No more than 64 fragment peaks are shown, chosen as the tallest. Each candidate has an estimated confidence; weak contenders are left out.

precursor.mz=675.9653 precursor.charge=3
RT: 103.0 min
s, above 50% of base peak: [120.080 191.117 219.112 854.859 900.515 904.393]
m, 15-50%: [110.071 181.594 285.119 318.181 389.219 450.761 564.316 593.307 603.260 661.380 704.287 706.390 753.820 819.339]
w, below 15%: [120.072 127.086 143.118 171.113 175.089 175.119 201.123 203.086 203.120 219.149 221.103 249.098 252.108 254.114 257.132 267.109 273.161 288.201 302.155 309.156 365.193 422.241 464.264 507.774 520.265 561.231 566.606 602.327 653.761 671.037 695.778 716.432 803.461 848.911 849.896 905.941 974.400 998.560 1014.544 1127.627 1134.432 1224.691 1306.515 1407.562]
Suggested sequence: AFVAMVTTAC[Carbamidomethyl]HEFFEHE, 0.99
Mods: carbamidomethylation on C10
Chemical formula: C91H128N22O27S2
Theoretical neutral mass: 2024.8761 Da
Backbone bonds with an ion: 10 of 16
Source protein: Protein S100-B (S100B, P04271)
Protein positions: 76-92
Taxon: Homo sapiens
Observed mass: 2024.874 Da
Peptide ends: one end was not made by the enzyme
Matched peaks: 285.119 is y2, 561.231 is y4, 974.400 is y7, 1134.432 is y8, 1306.515 is y10, 653.761 is y10++, 1407.562 is y11, 704.287 is y11++, 753.820 is y12++, 819.339 is y13++, 854.859 is y14++, 904.393 is y15++, 603.260 is y15+++, 219.112 is b2, 318.181 is b3, 389.219 is b4, 520.265 is b5, 267.109 is y2-H2O, 191.117 is a2, 143.118 is internal-VA-CO, 171.113 is internal-VA, 175.089 is internal-AM-CO, 201.123 is internal-VT, 203.086 is internal-AM, 302.155 is internal-VAM, 110.071 is H immonium, 120.080 is F immonium

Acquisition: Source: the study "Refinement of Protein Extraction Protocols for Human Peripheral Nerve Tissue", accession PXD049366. Taxon: Homo sapiens. Digestion enzyme: trypsin. Spectra from Orbitrap Eclipse, fragmentation method HCD.